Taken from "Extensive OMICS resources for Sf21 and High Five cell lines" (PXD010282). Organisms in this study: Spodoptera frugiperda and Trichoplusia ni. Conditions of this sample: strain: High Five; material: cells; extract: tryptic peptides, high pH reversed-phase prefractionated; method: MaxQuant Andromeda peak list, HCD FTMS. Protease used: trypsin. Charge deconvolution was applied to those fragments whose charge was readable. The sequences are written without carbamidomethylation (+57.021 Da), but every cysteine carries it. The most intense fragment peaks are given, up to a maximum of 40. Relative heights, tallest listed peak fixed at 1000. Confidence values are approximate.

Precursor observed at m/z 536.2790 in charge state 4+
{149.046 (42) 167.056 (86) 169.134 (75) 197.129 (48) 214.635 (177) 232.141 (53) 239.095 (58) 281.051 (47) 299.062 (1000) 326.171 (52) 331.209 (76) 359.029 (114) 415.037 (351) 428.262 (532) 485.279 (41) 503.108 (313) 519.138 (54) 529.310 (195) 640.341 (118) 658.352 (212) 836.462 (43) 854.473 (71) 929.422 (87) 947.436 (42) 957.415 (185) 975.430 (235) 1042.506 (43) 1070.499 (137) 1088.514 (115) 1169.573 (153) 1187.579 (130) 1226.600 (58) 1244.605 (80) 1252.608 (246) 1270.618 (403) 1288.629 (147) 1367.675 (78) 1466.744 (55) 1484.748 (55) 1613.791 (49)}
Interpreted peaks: {"232.141": "y2 +GR", "331.209": "y3 +V", "428.262": "y4 +P", "214.635": "y4(2+)", "529.310": "y5 +T", "658.352": "y6 +E", "854.473": "y8 +PV", "975.430": "b10", "1088.514": "b11 +I", "1187.579": "b12 +V", "1288.629": "b13 +T", "1484.748": "b15 +PV", "1613.791": "b16 +E", "640.341": "y6-H2O", "836.462": "y8-H2O", "957.415": "b10-H2O", "1070.499": "b11-H2O", "1169.573": "b12-H2O", "1270.618": "b13-H2O", "1367.675": "b14-H2O", "1466.744": "b15-H2O", "947.436": "a10", "169.134": "PV-CO internal", "197.129": "PV internal", "326.171": "PVE internal"}
Match: ESDIAHAGGHIVTPVETPVGR
Assignment confidence: fairly confident
Runners-up: none
Chemical formula: C92H148N28O31
Intensity explained: 57%
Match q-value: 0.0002
Source protein: Nitrilase and fragile histidine triad fusion protein NitFhit (LOC113502432, A0A7E5WHF4)
Location: 160-180
Residues whose order the peaks leave open: E1-H10, P14-V15, G20-R21